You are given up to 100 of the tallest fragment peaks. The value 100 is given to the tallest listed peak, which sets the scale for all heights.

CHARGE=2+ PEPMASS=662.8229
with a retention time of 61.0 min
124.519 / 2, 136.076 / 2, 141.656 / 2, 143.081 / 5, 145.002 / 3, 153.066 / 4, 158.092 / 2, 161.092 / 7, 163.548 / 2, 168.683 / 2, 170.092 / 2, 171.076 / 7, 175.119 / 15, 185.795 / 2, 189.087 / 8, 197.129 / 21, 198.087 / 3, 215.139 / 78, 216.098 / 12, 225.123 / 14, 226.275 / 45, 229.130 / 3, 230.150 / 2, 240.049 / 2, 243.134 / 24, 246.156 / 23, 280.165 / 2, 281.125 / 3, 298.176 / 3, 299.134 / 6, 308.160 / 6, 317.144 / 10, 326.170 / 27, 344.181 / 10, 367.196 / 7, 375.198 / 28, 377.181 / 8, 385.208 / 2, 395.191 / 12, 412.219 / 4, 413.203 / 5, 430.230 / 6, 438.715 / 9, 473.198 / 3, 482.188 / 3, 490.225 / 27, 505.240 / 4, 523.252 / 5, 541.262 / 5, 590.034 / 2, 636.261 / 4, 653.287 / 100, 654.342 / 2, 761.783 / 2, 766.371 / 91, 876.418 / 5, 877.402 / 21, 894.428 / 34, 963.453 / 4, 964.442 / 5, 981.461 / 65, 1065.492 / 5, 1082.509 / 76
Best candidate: ELTSQIYDEAR, 99%
Modifications: none
Mass error: +0.4 ppm
Share of listed intensity explained: 82%
Source protein: RNA helicase (CHLRE_10g427700v5, A0A2K3D9L7)
Protein positions: 251-261
Order taken from the database: E1-L2
Interpreted peaks: imm. Y 136.076, y1-NH3+ 158.092, int(TS-CO) 161.092, int(TS-H2O) 171.076, y1+ 175.119, int(TS) 189.087, int(SQ-H2O) 198.087, a2+ 215.139, int(SQ) 216.098, b2-H2O+ 225.123, y2-NH3+ 229.130, b2+ 243.134, y2+ 246.156, int(TSQ-H2O) 299.134, int(TSQ) 317.144, b3-H2O+ 326.170, b3+ 344.181, y3+ 375.198, b4-H2O+ 413.203, int(LTSQ) 430.230, y7-H2O++ 438.715, y4-NH3+ 473.198, y4+ 490.225, b5-H2O+ 541.262, y5-NH3+ 636.261, y5+ 653.287, b6-H2O+ 654.342, y6+ 766.371, y7-H2O+ 876.418, y7-NH3+ 877.402, y7+ 894.428, y8-H2O+ 963.453, y8-NH3+ 964.442, y8+ 981.461, y9+ 1082.509

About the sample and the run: Species in the dataset: Synechocystis sp. PCC 6803 and Chlamydomonas reinhardtii. Digitonin lysis, anti-VIPP1 (Protein A Dynabeads) or anti-FLAG M2 immunoprecipitation, SDS-PAGE, in-gel reduction, alkylation and trypsin digestion; nano-LC C18 with Orbitrap Exploris 480 FAIMS DDA or Orbitrap Astral DIA. Sample details: extract: co-immunoprecipitation eluate, in-gel trypsin digest. The proteins underwent trypsin digestion. The fragments were produced by HCD.